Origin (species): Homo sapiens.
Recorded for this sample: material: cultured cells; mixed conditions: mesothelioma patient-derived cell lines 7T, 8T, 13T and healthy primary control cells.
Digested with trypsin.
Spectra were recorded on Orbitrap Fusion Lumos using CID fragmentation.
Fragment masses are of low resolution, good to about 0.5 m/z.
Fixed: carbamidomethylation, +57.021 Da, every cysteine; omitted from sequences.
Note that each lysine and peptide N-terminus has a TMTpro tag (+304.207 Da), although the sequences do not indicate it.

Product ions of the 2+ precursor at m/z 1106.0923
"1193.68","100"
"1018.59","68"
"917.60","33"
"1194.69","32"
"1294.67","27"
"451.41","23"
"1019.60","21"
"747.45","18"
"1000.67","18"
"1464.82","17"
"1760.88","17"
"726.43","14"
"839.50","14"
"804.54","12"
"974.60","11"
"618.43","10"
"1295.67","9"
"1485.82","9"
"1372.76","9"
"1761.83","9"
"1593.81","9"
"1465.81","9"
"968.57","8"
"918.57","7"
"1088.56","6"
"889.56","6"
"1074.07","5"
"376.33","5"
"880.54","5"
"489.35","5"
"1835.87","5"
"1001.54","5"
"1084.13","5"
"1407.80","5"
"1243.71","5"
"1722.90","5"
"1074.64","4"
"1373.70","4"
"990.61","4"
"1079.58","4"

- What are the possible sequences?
  ALEEGLTPQEICDK
Confidence: 0.99

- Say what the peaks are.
  376.33 b1, 451.41 y1, 489.35 b2, 618.43 b3, 726.43 y3, 747.45 b4, 804.54 b5, 839.50 y4, 889.56 a6, 917.60 b6, 968.57 y5, 990.61 a7, 1000.67 b7-H2O, 1001.54 b7-H2O isotope, 1018.59 b7, 1019.60 b7 isotope, 1079.58 y6-NH3, 1193.68 y7, 1194.69 y7 isotope, 1243.71 b9, 1294.67 y8, 1295.67 y8 isotope, 1372.76 b10, 1373.70 b10 isotope, 1407.80 y9, 1464.82 y10, 1465.81 y10 isotope, 1485.82 b11, 1593.81 y11, 1722.90 y12, 1760.88 b13, 1761.83 b13 isotope, 1835.87 y13

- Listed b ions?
  b1, b2, b3, b4, b5, b6, b7, b9, b10, b11 and b13.

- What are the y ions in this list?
  y1, y3, y4, y5, y7, y8, y9, y10, y11, y12 and y13.